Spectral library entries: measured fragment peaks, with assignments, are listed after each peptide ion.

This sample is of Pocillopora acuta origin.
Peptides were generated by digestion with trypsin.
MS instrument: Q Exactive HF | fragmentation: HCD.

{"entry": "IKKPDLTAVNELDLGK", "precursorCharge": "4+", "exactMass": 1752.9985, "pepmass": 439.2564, "msms": [[121.084,5.2],[129.102,100.0,"y1-H2O"],[130.086,14.1,"y1-NH3"],[136.076,37.1],[143.118,11.0],[147.113,23.1,"y1"],[155.081,8.3],[157.134,4.9],[171.113,5.5],[173.129,8.0],[175.119,15.7],[183.113,5.7],[183.149,8.3],[185.164,7.3],[186.123,10.1,"y2-H2O"],[187.108,5.6,"y2-NH3"],[197.128,8.7],[199.108,5.2],[199.181,5.9],[201.123,18.4],[204.134,37.3,"y2"],[211.143,7.0],[215.139,6.0],[219.149,8.1],[225.098,9.3],[229.118,8.0],[234.145,5.7],[240.134,6.5],[242.186,6.6,"b2"],[244.092,5.6],[251.068,13.6],[304.113,12.1],[317.218,25.2,"y3"],[318.145,10.2],[338.204,6.9],[346.679,5.5],[368.198,21.4],[382.195,39.1],[403.237,5.5],[420.583,5.2],[424.740,33.2],[425.754,5.2,"b8-NH3++"],[432.245,43.4,"y4"],[434.271,22.7,"b8++"],[483.811,6.8],[503.617,5.9],[540.306,5.5],[540.823,8.8,"b10++"],[543.349,6.1],[545.331,18.2,"y5"],[597.334,7.0],[626.350,6.5],[656.357,5.0,"y6-H2O"],[674.368,7.6,"y6"],[675.393,32.3],[706.386,4.8],[706.896,5.3],[754.445,16.7],[763.380,14.4],[788.415,5.7,"y7"],[803.483,4.8],[846.525,8.4],[853.506,5.6],[867.528,10.2,"b8"]]}
Reliability: 99%

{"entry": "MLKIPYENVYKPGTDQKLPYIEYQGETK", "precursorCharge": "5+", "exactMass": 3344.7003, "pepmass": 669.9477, "msms": [[233.129,15.0],[240.134,37.6],[242.187,8.8],[243.133,11.7],[245.131,9.3,"b2"],[248.160,9.5,"y2"],[251.067,11.9],[258.145,21.9],[261.123,12.7],[313.187,11.7],[360.225,6.8],[373.227,6.5,"b3"],[389.185,16.0],[434.225,18.3,"y4"],[470.240,7.2],[486.312,23.2,"b4"],[488.252,8.9],[491.257,7.8],[545.260,12.7,"y5-NH3"],[562.285,13.6,"y5"],[590.359,17.3],[614.295,9.4,"y10++"],[618.869,27.8],[624.338,14.9],[627.310,10.1,"PGTDQK internal"],[664.355,7.0],[683.393,28.7],[703.412,6.8],[722.385,7.4],[723.396,8.0],[725.345,33.2,"y6"],[732.928,14.9],[740.392,9.8],[746.412,9.7],[751.346,7.0],[751.593,7.3],[752.440,10.3],[761.437,100.0],[774.455,8.7],[789.443,14.1],[789.930,13.6],[790.420,8.7],[810.970,50.2],[813.419,6.9],[817.415,10.2],[836.389,9.5,"y7-H2O"],[839.956,18.7],[854.390,30.8,"y7"],[875.459,8.3,"b7"],[876.489,20.2],[898.539,86.4],[904.484,8.0],[905.472,7.2],[954.482,9.2],[967.471,10.9,"y8"],[968.473,12.1,"y8 M+1"],[969.440,6.8],[983.995,14.9,"y17++"],[991.522,6.6],[1000.518,9.4],[1130.552,7.6],[1179.709,11.6],[1227.590,36.1,"y10"],[1236.735,9.3]]}
Reliability: 99%

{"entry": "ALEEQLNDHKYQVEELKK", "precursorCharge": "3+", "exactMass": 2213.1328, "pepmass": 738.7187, "msms": [[157.133,100.0,"a2"],[185.128,53.9,"b2"],[215.139,7.8,"LE-CO internal"],[229.118,5.2,"VE internal"],[241.081,8.3,"EE-H2O internal"],[242.186,7.1,"LK internal"],[243.134,9.1,"LE internal"],[258.108,5.2,"EQ internal"],[259.092,11.9,"EE internal"],[274.187,4.9],[275.208,16.5,"y2"],[304.161,6.0],[314.171,12.7,"b3"],[343.161,8.5,"LND internal"],[369.140,12.7,"EEQ-H2O internal"],[387.150,7.9,"EEQ internal"],[388.292,12.8,"y3"],[443.212,6.3,"b4"],[517.336,6.9,"y4"],[634.324,11.1],[646.380,9.4,"y5"],[651.365,18.5,"y10++"],[665.662,5.8],[671.340,12.3],[677.345,8.1,"y16+++"],[708.877,5.8,"y11++"],[715.041,8.6,"y17+++"],[745.446,10.3,"y6"],[749.371,5.0],[757.385,6.1,"y12-NH3++"],[762.889,5.8],[765.900,17.3,"y12++"],[804.899,5.4],[813.914,7.0],[821.869,5.1],[822.443,29.7,"y13++"],[827.409,5.5],[862.933,15.2],[866.356,6.4],[868.942,5.7],[869.431,9.2],[869.921,5.2],[873.512,7.1,"y7"],[877.467,8.1,"y14-H2O++"],[877.956,23.0,"y14-NH3++"],[886.471,19.4,"y14++"],[914.429,5.8],[933.471,9.2],[934.457,5.1],[941.990,17.6,"y15-H2O++"],[942.480,27.7,"y15-NH3++"],[950.994,40.0,"y15++"],[976.479,5.6],[994.457,5.8],[997.503,8.3],[1006.509,33.1,"y16-H2O++"],[1015.513,68.4,"y16++"],[1036.567,21.9,"y8"],[1105.531,6.1],[1164.664,8.0,"y9"],[1256.585,7.3],[1301.724,11.5,"y10"],[1384.664,5.7],[1513.683,5.1]]}
Reliability: 99%

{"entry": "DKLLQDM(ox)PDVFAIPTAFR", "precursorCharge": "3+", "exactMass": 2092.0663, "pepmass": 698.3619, "msms": [[147.113,5.6],[171.113,5.3],[175.119,12.7,"y1"],[183.149,5.5,"IP-CO internal"],[185.165,7.4],[197.129,5.0],[199.181,7.4],[200.139,6.3],[201.123,10.6],[211.143,5.5,"IP internal"],[213.087,13.3,"PD internal"],[215.139,7.9],[226.119,6.9,"b2-H2O"],[228.135,5.1],[229.117,7.8],[240.134,5.5],[242.150,5.0,"LQ internal"],[244.094,5.8,"QD internal"],[244.127,5.5,"b2"],[251.066,18.2],[251.100,4.8],[267.147,7.0],[272.172,8.3],[295.143,9.7],[296.166,14.0,"y5++"],[390.209,12.0],[470.303,5.1,"b4"],[472.294,4.8],[494.276,6.6,"y4"],[503.293,14.2],[573.318,4.8,"y5-H2O"],[574.307,5.7,"y5-NH3"],[591.325,100.0,"y5"],[631.392,14.1],[673.376,4.9],[700.380,4.9],[704.413,14.2,"y6"],[705.392,4.8],[713.389,5.8,"b6"],[729.919,6.0],[730.427,6.2],[759.454,13.4],[760.428,8.3],[775.449,20.7,"y7"],[776.429,6.8],[786.967,4.9],[796.422,5.4,"b7-CH4SO"],[837.073,5.7],[837.381,4.9],[860.418,11.0,"b7"],[872.542,6.8],[875.422,9.9],[922.516,20.6,"y8"],[944.563,5.3],[988.517,5.5],[1021.572,4.9,"y9"],[1022.542,5.4],[1045.393,5.7],[1058.603,9.6],[1064.562,5.0],[1072.492,11.6,"b9"],[1101.581,5.2],[1171.568,13.0,"b10"],[1389.681,6.7,"b12"]]}
Reliability: 99%

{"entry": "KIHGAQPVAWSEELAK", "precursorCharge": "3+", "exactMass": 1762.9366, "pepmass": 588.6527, "msms": [[129.066,4.8],[129.102,100.0,"y1-H2O"],[130.087,9.3,"y1-NH3"],[136.076,48.4],[143.118,8.2],[147.113,15.3,"y1"],[157.097,4.8],[157.134,6.1],[159.076,5.1],[159.092,11.9,"Imm-W"],[169.133,17.5],[171.113,5.8],[173.128,8.7],[175.119,20.0],[185.092,4.9],[185.129,5.4],[185.165,6.6],[186.124,5.0],[187.145,4.9],[197.128,8.6],[199.180,10.0],[201.123,13.2,"y2-NH3"],[207.112,7.0],[213.123,4.9],[215.139,8.3],[217.082,6.1],[218.150,5.7,"y2"],[226.119,5.0],[227.176,4.7],[235.144,6.0],[240.133,7.0],[243.135,5.2],[251.068,15.3],[251.151,5.1],[304.104,5.9],[309.671,7.6,"b6-NH3++"],[318.186,8.7,"b6++"],[358.199,7.6,"b7-NH3++"],[366.710,26.6,"b7++"],[402.249,11.1],[416.244,5.5,"b8++"],[460.277,4.6,"y4"],[507.278,5.1],[545.299,5.0],[559.302,6.3],[602.366,6.4],[618.338,6.8,"b6-NH3"],[635.364,19.4,"b6"],[636.377,7.6],[675.347,4.7],[676.351,22.1,"y6"],[687.849,5.5],[688.338,5.2],[690.373,5.0],[706.401,7.5],[708.386,7.7],[745.388,6.0],[752.373,11.0],[765.419,8.7],[833.909,4.6],[862.430,19.6,"y7"],[902.523,7.5,"b9"],[933.466,31.8,"y8"],[948.486,5.9]]}
Reliability: 99%